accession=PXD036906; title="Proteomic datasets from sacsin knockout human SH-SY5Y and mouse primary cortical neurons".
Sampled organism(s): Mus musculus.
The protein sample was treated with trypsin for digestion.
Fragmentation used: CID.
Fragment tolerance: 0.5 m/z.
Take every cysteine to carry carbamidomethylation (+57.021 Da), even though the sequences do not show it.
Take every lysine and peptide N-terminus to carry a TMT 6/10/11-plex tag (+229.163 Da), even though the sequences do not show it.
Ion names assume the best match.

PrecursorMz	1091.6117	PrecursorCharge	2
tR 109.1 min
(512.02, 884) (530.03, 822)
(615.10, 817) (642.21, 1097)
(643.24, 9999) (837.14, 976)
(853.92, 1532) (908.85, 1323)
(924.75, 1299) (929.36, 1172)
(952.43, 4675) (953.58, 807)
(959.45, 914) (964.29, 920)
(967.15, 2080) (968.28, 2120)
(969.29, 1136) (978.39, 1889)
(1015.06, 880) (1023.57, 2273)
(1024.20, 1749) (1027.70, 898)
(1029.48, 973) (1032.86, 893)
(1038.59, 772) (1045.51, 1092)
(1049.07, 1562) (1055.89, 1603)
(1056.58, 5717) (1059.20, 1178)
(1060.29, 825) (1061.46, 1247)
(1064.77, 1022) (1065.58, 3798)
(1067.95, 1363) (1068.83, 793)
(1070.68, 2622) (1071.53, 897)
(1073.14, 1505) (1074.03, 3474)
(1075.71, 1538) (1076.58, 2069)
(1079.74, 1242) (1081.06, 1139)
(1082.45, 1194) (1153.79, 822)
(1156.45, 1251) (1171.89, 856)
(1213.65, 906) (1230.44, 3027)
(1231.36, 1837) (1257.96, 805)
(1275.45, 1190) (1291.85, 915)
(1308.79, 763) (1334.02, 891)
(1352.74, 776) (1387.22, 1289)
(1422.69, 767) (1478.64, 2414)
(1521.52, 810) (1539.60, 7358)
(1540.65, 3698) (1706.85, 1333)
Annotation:
1045.51  y9+
1230.44  y11+
1539.60  y14+
530.03  b4+
643.24  b5+
952.43  b8+
1478.64  b13+
1706.85  b15+
1156.45  y10-NH3+
1082.45  parent-H2O++
953.58  b8+ iso1
1231.36  y11+ iso1
1540.65  y14+ iso1
Match: AGATIPLVGQDIIDLQTEV
Match confidence: high
Explained intensity: 36%
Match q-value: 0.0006
Source protein: Adhesion G protein-coupled receptor B1 (Adgrb1, Q3UHD1)
Residues: 1564-1582
Species: Mus musculus
Observed mass: 2181.209 Da